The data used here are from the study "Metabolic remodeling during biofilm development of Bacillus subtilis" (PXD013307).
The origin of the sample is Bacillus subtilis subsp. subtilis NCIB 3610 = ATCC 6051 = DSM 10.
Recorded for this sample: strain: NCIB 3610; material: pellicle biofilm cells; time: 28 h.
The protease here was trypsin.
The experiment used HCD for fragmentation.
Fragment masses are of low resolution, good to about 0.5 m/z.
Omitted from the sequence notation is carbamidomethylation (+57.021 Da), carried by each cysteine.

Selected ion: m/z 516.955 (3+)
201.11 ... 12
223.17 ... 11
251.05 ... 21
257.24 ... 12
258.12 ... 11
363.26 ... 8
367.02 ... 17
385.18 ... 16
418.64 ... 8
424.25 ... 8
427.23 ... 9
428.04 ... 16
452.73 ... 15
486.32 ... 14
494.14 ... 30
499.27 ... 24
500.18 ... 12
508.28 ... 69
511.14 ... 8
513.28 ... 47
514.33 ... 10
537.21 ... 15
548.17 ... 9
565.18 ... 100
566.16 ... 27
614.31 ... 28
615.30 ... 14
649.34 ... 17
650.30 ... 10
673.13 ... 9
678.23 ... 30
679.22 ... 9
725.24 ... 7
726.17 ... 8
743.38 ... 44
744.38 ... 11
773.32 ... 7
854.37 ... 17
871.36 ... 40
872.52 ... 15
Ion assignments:
b5+	565.18
y4+	513.28
y6+	743.38
y7+	871.36
b6+	678.23
b4+	494.14
y5+	614.31
b5+ isotope	566.16
b2+	251.05
y7-NH3+	854.37
a5+	537.21
y7+ isotope	872.52
y5+ isotope	615.30
y4++	257.24
a2+	223.17
y6+ isotope	744.38
y4+ isotope	514.33
b6+ isotope	679.22
b5-NH3+	548.17
p-H2O+++	511.14
y6-H2O++	363.26
y6-H2O+	725.24
Likeliest peptide: HLENAIQETPLRK [confident, 99%]
Mods: none; Protein: Uncharacterized protein YvgK (yvgK, O32207); Residues: 96-108; Neutral mass: 1547.843 Da; Order taken from the database: H1-L2, E3-N4, P10-K13